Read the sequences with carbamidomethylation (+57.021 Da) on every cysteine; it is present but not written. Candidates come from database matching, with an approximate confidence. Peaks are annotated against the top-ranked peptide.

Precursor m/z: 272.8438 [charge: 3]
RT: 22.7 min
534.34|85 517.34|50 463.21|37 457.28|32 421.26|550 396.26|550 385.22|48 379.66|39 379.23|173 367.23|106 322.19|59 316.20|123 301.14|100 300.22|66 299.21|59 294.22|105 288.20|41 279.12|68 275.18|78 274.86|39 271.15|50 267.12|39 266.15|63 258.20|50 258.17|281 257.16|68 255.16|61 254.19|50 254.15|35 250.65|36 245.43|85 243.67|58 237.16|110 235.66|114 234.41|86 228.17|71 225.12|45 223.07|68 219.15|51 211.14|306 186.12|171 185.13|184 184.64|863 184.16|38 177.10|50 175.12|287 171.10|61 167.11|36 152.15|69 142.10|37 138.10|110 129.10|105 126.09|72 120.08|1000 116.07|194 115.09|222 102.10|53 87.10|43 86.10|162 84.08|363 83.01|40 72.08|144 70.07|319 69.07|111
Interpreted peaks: 120.08 is imm(F); 396.26 is b4; 421.26 is y3; 84.08 is imm(K-NH3); 70.07 is imm(P); 211.14 is y5 3+; 175.12 is y1; 379.23 is b4-NH3; 186.12 is b2; 86.10 is imm(L/I); 72.08 is imm(V); 316.20 is y5 2+; 534.34 is y4; 257.16 is y2-NH3; 266.15 is b3-NH3
Suggested sequence: GKPLFVR 0.70 / none of these 0.30

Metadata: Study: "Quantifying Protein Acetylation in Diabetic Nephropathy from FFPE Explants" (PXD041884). This sample is of Homo sapiens origin. Experimental condition: material: kidney explant tissue (formalin-fixed paraffin-embedded); clinical group: diabetic kidney disease. The sample was digested using trypsin. Peptides were fragmented with CID and the spectra were recorded on 6550 iFunnel Q-TOF LC/MS.